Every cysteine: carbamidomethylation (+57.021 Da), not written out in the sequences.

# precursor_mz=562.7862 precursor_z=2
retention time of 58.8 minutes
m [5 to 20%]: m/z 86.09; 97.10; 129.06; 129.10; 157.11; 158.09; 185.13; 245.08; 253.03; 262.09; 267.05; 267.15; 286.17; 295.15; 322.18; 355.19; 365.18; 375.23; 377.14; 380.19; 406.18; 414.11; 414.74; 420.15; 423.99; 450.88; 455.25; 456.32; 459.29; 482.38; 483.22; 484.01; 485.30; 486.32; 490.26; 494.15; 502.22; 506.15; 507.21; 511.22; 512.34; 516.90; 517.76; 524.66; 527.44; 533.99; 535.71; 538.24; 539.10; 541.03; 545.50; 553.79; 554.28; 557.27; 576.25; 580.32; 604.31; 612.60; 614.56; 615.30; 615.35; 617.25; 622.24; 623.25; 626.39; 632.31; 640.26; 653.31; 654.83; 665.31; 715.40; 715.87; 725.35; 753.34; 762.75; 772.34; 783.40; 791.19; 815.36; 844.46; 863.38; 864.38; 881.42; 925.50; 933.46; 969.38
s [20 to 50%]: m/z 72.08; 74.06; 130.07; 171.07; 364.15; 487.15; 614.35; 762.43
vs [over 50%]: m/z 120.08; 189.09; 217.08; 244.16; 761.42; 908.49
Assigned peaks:
- 244.16: y2 +PK
- 485.30: y4 +LQ
- 614.35: y5 +E
- 761.42: y6 +F
- 908.49: y7 +F
- 217.08: b2 +TD
- 364.15: b3 +F
- 511.22: b4 +F
- 640.26: b5 +E
- 753.34: b6 +L
- 622.24: b5-H2O
- 863.38: b7-H2O
- 864.38: b7-NH3
- 189.09: a2
- 553.79: precursor-H2O 2+
- 554.28: precursor-NH3 2+
- 120.08: immonium F
First choice: TDFFELQPK, very high, 99%
Theoretical neutral mass: 1123.5550 Da
Precursor mass error: +2.6 ppm
Explained intensity: 39%
Bond coverage: 6 of 8
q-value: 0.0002
Precursor neutral mass: 1123.558 Da
Residues the ladder does not order: T1-D2, P8-K9

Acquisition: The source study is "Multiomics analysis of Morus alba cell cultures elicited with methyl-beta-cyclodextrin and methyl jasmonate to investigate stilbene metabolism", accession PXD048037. Taxonomy: Morus alba. Recorded for this sample: material: suspension culture cells; extract: total protein, phenol extraction, tryptic digest; time: 48 h. Proteins were proteolysed with trypsin. MS2 spectra: CID, acquired on 6550 iFunnel Q-TOF LC/MS.